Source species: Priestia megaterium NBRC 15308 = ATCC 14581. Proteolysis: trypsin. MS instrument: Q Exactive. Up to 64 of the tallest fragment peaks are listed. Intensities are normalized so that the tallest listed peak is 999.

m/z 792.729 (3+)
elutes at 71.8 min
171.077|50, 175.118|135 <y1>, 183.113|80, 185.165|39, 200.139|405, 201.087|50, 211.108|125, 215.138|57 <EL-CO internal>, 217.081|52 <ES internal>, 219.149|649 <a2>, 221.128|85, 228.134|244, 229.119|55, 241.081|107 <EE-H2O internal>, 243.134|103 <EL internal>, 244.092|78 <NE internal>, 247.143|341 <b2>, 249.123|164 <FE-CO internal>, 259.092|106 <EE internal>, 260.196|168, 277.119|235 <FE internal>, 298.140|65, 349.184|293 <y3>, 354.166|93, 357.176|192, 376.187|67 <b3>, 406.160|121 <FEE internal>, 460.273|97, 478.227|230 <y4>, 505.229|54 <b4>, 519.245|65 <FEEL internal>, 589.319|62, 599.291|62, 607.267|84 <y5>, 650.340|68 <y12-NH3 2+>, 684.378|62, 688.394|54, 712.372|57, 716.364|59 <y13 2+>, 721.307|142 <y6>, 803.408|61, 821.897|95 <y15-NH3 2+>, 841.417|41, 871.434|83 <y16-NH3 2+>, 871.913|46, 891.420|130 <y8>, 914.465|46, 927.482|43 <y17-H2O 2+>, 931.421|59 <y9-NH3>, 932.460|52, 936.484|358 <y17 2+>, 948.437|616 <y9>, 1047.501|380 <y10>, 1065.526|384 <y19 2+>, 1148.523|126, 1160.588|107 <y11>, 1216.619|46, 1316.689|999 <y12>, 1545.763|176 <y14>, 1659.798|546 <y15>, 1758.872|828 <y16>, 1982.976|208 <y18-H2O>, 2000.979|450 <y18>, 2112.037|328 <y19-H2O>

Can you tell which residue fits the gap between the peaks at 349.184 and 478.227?
The two peaks differ by 129.043; this matches glutamate (E), residue mass 129.043.

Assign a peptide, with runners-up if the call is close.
{"VFEELVNNDRIVGGINEESSR": "99%"}
Looks chimeric with: NLEVEKVDTTVTDEDVEAELK (3+), giving 228.134 b2 | 260.196 y2 | 357.176 b3 | 460.273 y4 | 589.319 y5 | 932.460 y8